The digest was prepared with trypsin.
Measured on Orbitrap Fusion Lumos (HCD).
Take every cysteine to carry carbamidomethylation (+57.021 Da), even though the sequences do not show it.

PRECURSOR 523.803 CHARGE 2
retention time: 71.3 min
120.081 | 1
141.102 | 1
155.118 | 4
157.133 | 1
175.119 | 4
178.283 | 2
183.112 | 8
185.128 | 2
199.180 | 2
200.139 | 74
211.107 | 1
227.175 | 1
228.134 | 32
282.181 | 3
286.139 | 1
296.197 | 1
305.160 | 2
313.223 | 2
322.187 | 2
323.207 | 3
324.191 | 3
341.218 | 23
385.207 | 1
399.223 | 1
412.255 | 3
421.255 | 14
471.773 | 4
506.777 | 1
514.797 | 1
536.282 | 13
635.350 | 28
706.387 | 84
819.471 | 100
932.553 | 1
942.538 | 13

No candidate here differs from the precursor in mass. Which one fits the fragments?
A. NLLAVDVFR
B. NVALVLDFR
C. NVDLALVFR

Answer: A
b and y ions matched in the spectrum: 11 for A, 3 for B and 4 for C.

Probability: 99%
Assignments: 120.081 F immonium, 157.133 internal LA-28, 175.119 y(1), 185.128 internal LA, 199.180 internal LL-28, 200.139 a(2), 211.107 b(2)-17, 227.175 internal LL, 228.134 b(2), 286.139 internal AVD, 305.160 y(2)-17, 313.223 a(3), 322.187 y(2), 323.207 b(3)-18, 324.191 b(3)-17, 341.218 b(3), 385.207 internal AVDV, 399.223 internal LAVD, 412.255 b(4), 421.255 y(3), 514.797 precursor-18^2+, 536.282 y(4), 635.350 y(5), 706.387 y(6), 819.471 y(7), 932.553 y(8)